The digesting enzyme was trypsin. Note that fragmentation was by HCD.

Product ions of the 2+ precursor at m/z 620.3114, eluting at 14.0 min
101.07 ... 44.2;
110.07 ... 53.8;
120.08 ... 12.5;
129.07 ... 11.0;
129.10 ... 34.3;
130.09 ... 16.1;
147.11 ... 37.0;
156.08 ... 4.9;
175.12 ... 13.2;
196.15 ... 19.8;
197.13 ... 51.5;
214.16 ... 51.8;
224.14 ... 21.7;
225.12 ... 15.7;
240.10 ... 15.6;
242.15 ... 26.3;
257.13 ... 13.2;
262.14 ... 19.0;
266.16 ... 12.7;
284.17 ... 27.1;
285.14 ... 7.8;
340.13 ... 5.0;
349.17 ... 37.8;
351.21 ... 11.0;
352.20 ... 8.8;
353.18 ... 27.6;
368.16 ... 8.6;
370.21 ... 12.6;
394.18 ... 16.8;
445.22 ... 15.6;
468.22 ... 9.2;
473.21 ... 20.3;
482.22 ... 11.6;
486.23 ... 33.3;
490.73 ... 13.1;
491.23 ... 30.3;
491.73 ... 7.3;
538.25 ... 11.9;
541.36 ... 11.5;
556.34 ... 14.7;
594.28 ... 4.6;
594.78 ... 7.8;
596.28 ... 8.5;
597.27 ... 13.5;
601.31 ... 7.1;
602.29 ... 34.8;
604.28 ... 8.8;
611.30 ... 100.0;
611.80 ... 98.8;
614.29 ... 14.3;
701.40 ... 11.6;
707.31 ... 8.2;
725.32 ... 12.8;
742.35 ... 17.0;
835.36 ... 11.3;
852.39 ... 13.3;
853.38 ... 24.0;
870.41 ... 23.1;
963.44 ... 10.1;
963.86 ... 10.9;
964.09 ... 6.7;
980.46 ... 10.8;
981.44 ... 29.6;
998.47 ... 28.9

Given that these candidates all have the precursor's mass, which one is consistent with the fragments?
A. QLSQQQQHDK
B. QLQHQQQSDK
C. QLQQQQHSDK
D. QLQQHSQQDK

C. How many b and y ions match? 4 for A, 7 for B, 10 for C and 7 for D.

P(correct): 99%
Assignments:
101.07 a(1)
110.07 immonium H
129.10 y(1)-H2O
130.09 y(1)-NH3
147.11 y(1)
214.16 a(2)
224.14 b(2)-H2O
225.12 b(2)-NH3
242.15 b(2)
257.13 int(QQ)
262.14 y(2)
340.13 int(HSD)
349.17 y(3)
352.20 b(3)-H2O
353.18 b(3)-NH3
370.21 b(3)
468.22 y(4)-H2O
486.23 y(4)
490.73 y(8)-H2O 2+
538.25 b(9)-H2O 2+
596.28 y(5)-H2O
597.27 y(5)-NH3
611.30 parent-H2O 2+
611.80 parent-NH3 2+
614.29 y(5)
725.32 y(6)-NH3
742.35 y(6)
853.38 y(7)-NH3
870.41 y(7)
980.46 y(8)-H2O
981.44 y(8)-NH3
998.47 y(8)